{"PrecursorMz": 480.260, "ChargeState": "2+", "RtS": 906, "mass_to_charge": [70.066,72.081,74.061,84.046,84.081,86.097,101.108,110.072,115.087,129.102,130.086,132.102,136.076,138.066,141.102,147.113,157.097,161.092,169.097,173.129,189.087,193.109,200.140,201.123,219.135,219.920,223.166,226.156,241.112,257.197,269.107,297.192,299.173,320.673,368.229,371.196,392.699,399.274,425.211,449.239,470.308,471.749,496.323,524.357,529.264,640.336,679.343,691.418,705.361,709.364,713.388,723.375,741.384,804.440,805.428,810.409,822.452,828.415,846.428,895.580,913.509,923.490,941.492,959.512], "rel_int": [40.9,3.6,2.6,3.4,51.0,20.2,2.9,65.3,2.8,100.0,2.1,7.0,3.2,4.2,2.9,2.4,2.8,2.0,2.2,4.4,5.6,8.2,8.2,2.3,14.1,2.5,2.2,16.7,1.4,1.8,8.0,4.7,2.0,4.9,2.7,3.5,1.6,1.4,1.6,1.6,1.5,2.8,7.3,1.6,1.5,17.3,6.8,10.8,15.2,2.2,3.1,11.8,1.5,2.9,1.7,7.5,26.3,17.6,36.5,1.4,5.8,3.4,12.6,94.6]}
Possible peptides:
  HMRSKTSL | confident
Calculated mass: 958.5018 Da
Bond coverage: 6 of 7
Species: Homo sapiens
Neutral mass: 958.505 Da
Order not shown by the fragments: S4-K5
Ion assignments: y1 at 132.10, y2 at 219.14, y6 at 691.42, y7 at 822.45, b2 at 269.11, b3 at 425.21, b5 at 640.34, b5²⁺ at 320.67, b6 at 741.38, b6²⁺ at 371.20, b7 at 828.42, y2-H2O at 201.12, y7-H2O at 804.44, y7-NH3 at 805.43, b6-H2O at 723.38, b7-H2O at 810.41, a2 at 241.11, a6 at 713.39, parent-NH3²⁺ at 471.75, parent at 959.51, imm. T at 74.06, imm. K-NH3 at 84.08, imm. L/I at 86.10, imm. K at 101.11, imm. H at 110.07

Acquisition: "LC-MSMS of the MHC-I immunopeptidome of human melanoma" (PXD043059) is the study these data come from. Organism: Homo sapiens. Conditions of this sample: extract: MHC class I immunoprecipitated peptides. Which protease was used? None; the peptides were measured undigested. Run on orbitrap.